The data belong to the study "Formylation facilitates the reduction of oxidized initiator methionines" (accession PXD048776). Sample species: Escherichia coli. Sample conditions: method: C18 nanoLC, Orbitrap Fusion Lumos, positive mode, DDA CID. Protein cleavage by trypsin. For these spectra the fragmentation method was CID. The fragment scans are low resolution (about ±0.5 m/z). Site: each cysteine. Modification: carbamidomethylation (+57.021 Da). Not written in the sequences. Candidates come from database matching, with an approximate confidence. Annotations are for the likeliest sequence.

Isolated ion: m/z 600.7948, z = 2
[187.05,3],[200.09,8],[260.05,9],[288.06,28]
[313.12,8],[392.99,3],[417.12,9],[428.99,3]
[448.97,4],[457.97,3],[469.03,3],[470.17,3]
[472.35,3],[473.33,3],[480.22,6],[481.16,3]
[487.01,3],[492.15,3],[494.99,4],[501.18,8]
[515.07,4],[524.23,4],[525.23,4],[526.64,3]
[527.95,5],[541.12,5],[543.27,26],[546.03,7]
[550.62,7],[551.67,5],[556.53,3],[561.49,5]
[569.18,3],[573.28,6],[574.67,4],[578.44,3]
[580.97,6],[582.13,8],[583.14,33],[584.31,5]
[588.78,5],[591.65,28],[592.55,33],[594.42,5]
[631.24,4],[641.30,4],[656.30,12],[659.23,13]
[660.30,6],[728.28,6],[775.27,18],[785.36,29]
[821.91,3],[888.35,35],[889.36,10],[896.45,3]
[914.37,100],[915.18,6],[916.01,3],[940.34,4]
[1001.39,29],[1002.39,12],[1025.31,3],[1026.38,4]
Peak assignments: 480.22 -> y_4+ | 728.28 -> y_6+ +FT | 888.35 -> y_7+ +C | 1001.39 -> y_8+ +I | 501.18 -> y_8++ | 200.09 -> b_2+ +AQ | 313.12 -> b_3+ +I | 1026.38 -> b_9+ | 591.65 -> precursor-H2O++ | 592.55 -> precursor-NH3++ | 889.36 -> y_7+ isotope | 1002.39 -> y_8+ isotope
Ranking:
- AQICFTSAFR, 99%
Modified residues: only the fixed ones | Mass error: -0.6 ppm | Intensity explained: 29% | Cleavages seen: 5 of 9 | Protein match: Probable transporter YedE (yedE, P31064) | Position in protein: 238-247 | Order not fixed by the main ion series: A1-Q2, F5-T6, S7-F9